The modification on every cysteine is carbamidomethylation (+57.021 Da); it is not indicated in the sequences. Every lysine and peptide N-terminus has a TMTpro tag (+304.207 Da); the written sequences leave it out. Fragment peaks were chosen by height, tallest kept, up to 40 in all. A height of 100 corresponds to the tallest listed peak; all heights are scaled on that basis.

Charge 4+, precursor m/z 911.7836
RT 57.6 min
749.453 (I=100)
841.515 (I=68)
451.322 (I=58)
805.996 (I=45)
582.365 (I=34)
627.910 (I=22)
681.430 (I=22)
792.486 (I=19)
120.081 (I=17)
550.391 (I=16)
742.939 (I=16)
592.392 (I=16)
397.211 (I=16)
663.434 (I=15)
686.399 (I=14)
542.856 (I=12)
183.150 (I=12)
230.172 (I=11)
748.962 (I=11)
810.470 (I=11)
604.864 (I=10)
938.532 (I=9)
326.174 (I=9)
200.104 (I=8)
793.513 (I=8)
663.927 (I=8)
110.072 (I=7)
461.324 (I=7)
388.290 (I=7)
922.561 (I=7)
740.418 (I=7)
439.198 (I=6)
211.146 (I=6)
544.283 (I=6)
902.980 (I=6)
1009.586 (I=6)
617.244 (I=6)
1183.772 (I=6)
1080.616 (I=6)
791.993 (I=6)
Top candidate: KLAYVAAGDLAPINAFIGGLAAQEVMK, probability 99%
Calculated mass: 3643.0993 Da
Bond coverage: 15 of 26
Precursor neutral mass: 3643.105 Da
Order not fixed by the main ion series: K1-A3, G8-D9, P12-L20
Peak labels: 120.08: immonium F; 183.15: int(PI-CO); 200.10: int(AQ); 211.15: int(PI); 397.21: int(DLAP); 451.32: y1; 461.32: b3++; 542.86: b4++; 582.37: y2; 592.39: b5++; 627.91: b6++; 663.43: b7++; 681.43: y3; 749.45: b9++; 806.00: b10++; 810.47: y4; 841.52: b11++; 938.53: y5; 1009.59: y6; 1080.62: y7; 1183.77: b5

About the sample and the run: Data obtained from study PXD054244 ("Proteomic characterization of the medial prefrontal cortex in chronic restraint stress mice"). organism=Mus musculus. Recorded for this sample: material: medial prefrontal cortex. Cleavage enzyme: trypsin. The spectra were recorded on Orbitrap Fusion Lumos.